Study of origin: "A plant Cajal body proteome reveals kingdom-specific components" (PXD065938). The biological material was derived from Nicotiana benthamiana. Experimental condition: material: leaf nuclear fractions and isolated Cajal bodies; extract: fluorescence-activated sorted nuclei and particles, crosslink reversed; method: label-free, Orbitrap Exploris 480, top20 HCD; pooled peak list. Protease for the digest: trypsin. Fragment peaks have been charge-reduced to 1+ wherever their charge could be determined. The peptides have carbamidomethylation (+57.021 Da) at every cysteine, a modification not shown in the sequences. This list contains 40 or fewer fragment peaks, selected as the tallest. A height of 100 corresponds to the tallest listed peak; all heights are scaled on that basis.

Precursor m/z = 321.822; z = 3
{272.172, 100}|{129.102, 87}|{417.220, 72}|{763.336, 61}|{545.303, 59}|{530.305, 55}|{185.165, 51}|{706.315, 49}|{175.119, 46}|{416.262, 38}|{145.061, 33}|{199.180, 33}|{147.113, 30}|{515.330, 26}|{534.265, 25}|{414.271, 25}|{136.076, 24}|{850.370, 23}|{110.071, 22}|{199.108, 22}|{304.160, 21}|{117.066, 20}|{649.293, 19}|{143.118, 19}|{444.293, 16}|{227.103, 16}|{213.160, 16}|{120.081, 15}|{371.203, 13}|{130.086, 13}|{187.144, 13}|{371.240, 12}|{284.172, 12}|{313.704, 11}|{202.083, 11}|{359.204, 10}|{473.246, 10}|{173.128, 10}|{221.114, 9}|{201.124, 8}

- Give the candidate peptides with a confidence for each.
  ISGGDYSHK
Estimated probability: 99%
Next best: none close

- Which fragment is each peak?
  147.113 (y1), 284.172 (y2), 371.203 (y3), 534.265 (y4), 649.293 (y5), 706.315 (y6), 763.336 (y7), 850.370 (y8), 201.124 (b2), 129.102 (y1-H2O), 130.086 (y1-NH3), 173.128 (a2), 202.083 (SGG internal), 110.071 (Imm-H), 136.076 (Imm-Y)